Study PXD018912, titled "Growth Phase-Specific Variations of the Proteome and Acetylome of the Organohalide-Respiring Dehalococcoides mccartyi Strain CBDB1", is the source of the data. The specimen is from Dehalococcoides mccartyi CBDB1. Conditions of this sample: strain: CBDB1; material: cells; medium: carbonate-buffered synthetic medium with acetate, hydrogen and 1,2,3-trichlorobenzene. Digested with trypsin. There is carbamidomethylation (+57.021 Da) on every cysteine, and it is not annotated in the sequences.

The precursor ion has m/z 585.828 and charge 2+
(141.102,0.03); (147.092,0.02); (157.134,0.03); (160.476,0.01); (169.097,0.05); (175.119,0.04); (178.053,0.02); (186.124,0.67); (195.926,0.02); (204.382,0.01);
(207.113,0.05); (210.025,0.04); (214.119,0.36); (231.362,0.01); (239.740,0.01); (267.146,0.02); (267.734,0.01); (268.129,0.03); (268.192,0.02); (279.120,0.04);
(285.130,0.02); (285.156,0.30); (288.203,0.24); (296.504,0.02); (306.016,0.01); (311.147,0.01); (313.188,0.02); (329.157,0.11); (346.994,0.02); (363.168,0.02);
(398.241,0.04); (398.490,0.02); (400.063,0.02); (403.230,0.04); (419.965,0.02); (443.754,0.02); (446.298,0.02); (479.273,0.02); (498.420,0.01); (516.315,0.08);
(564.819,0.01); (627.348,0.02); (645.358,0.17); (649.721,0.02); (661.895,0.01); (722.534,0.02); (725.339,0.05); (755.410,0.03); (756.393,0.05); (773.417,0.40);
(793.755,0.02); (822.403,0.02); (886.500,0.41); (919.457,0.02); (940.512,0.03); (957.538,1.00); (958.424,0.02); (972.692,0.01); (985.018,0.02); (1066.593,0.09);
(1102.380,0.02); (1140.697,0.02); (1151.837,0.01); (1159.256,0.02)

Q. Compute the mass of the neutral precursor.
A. By the relation M = (m/z − 1.00728) × 2, M is 1169.641 Da.

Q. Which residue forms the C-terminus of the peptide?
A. Arginine, R.

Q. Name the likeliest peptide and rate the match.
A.
#1 NVALQELDIR - almost certain, 99%

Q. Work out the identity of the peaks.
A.
175.119 y1
288.203 y2
403.230 y3
516.315 y4
645.358 y5
773.417 y6
886.500 y7
443.754 y7^2+
957.538 y8
479.273 y8^2+
214.119 b2
285.156 b3
398.241 b4
627.348 y5-H2O
755.410 y6-H2O
756.393 y6-NH3
940.512 y8-NH3
267.146 b3-H2O
268.129 b3-NH3
186.124 a2
313.188 int. ALQ

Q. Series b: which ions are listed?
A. b2, b3 and b4.